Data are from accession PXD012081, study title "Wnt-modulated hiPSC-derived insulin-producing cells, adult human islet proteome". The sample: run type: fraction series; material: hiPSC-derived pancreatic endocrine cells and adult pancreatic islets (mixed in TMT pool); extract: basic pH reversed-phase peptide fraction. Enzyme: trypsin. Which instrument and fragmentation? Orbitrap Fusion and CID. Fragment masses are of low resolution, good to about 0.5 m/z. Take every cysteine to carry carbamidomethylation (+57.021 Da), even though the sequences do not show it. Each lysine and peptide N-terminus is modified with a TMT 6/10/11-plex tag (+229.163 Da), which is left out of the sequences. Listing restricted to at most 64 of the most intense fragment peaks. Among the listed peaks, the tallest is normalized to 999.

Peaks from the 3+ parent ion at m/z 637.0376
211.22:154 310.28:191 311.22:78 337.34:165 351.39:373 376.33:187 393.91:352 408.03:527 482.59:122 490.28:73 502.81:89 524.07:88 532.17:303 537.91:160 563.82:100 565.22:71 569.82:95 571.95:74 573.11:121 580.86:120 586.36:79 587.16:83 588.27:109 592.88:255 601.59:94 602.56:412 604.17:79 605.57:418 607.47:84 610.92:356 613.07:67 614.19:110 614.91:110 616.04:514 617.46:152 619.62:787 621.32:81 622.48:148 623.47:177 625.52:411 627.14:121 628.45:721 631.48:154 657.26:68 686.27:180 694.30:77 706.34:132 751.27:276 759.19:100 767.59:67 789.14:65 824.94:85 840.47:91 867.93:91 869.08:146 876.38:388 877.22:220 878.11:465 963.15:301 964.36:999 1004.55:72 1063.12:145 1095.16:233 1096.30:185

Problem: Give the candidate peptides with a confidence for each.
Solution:
1. NKIPYESPIFSR (confidence 0.99)

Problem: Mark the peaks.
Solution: 619.62 = y5, 310.28 = y5(2+), 706.34 = y6, 351.39 = b2(2+), 408.03 = b3(2+), 537.91 = b5(2+), 602.56 = b6(2+), 694.30 = b8(2+), 751.27 = b9(2+), 824.94 = b10(2+), 867.93 = b11(2+)